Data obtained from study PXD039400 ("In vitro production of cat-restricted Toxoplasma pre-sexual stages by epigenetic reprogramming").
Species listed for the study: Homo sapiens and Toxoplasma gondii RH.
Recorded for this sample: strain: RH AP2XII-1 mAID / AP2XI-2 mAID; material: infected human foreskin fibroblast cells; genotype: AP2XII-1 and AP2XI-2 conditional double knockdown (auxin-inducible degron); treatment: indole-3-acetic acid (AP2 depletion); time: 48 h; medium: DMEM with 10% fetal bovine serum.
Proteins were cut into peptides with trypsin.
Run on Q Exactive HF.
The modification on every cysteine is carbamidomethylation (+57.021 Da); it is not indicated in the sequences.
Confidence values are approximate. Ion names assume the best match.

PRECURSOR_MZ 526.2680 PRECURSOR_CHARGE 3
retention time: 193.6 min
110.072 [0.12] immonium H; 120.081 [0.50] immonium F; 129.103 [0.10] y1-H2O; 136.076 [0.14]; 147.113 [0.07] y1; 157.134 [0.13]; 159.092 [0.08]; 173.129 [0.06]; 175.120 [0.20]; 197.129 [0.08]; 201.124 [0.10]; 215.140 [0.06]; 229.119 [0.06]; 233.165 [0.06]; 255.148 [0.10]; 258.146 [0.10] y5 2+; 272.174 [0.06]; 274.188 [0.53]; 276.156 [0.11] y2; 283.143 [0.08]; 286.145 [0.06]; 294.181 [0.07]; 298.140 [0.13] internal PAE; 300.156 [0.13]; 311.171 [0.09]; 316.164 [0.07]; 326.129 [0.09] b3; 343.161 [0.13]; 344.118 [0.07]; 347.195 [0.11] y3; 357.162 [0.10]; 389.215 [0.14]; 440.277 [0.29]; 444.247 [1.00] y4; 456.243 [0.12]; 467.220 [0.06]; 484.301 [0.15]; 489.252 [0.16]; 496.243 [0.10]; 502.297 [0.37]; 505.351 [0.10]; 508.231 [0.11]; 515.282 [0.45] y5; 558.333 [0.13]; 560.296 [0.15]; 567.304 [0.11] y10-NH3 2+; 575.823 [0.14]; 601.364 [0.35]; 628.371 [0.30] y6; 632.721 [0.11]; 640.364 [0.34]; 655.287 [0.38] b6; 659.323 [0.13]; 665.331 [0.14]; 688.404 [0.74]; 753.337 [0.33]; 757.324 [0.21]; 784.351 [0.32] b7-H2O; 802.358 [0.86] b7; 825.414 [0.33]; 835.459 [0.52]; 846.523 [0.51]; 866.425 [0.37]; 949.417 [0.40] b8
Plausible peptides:
#1 GMHTLDFFLAPAEK - 0.99
PTMs: none
Chemical formula: C73H109N17O20S
Protein match: ACR, COG2135 domain-containing protein (BN1205_000860, B6KHR7)
Position in protein: 437-450
Neutral mass: 1575.782 Da
Residues the ladder does not order: G1-H3, T4-D6